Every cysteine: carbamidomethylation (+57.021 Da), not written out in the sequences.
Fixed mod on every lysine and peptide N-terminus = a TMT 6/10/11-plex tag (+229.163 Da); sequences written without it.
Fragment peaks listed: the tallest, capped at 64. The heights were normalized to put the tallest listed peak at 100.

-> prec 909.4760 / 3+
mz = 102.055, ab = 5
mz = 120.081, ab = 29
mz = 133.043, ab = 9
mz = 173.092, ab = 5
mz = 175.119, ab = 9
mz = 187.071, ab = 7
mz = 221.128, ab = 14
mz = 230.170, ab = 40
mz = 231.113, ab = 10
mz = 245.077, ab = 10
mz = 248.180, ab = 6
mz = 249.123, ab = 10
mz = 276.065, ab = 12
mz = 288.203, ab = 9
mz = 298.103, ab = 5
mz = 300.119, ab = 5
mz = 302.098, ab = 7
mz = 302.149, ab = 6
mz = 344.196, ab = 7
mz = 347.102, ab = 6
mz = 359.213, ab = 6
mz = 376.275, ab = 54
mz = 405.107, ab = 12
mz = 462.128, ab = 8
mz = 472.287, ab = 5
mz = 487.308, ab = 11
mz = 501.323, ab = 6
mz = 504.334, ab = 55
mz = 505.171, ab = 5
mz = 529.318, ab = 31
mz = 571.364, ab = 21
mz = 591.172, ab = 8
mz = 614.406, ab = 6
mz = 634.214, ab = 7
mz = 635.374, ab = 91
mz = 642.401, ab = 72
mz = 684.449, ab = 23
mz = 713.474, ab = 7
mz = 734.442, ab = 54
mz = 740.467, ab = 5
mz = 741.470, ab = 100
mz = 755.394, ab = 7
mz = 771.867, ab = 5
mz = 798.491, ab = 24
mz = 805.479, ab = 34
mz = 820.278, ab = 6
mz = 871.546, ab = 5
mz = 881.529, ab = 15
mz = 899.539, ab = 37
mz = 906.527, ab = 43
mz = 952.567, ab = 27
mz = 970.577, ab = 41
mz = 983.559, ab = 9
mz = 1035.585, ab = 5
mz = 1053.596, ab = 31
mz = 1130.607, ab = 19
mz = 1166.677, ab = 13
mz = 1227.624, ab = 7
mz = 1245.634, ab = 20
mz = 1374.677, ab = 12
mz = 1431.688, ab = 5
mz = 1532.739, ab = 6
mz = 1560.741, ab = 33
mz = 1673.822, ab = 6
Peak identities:
| m/z | ion |
|---|---|
| 102.06 | E immonium |
| 120.08 | F immonium |
| 133.04 | C(cam) immonium |
| 173.09 | int. TA |
| 187.07 | int. EG |
| 221.13 | int. FT-CO |
| 230.17 | intact tag |
| 231.11 | int. FT-H2O |
| 245.08 | int. DE |
| 249.12 | int. FT |
| 276.07 | int. CD |
| 302.10 | int. DEG |
| 347.10 | int. ACD |
| 359.21 | b1+ |
| 376.28 | y1+ |
| 405.11 | int. CDE |
| 462.13 | int. CDEG |
| 487.31 | y2-NH3+ |
| 501.32 | a3+ |
| 504.33 | y2+ |
| 529.32 | b3+ |
| 614.41 | a4+ |
| 635.37 | y3+ |
| 642.40 | b4+ |
| 713.47 | a5+ |
| 734.44 | y4+ |
| 741.47 | b5+ |
| 798.49 | b6+ |
| 805.48 | y5+ |
| 871.55 | a7+ |
| 881.53 | b7-H2O+ |
| 899.54 | b7+ |
| 906.53 | y6+ |
| 952.57 | b8-H2O+ |
| 970.58 | b8+ |
| 1035.59 | y7-H2O+ |
| 1053.60 | y7+ |
| 1130.61 | b9+ |
| 1166.68 | y8+ |
| 1227.62 | b10-H2O+ |
| 1245.63 | b10+ |
| 1374.68 | b11+ |
| 1431.69 | b12+ |
| 1532.74 | a13+ |
| 1560.74 | b13+ |
| 1673.82 | b14+ |
Sequence: EGLLVGTACDEGELFTAVMQK
Confidence in the match: high, 99%
Modified residues: only the fixed ones
Elemental formula: C113[13C]8H198N26[15N]2O38S2
Theoretical neutral mass: 2725.4072 Da
Mass error: -0.4 ppm
Bond coverage: 19 of 20
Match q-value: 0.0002
Residues the ladder does not order: G2-L3

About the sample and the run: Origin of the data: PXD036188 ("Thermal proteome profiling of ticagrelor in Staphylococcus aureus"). Organism of origin: Staphylococcus aureus. The sample: tmt mix: ticagrelor doses and temperatures (2D thermal proteome profiling). Proteins were proteolysed with trypsin. The instrument used was Q Exactive.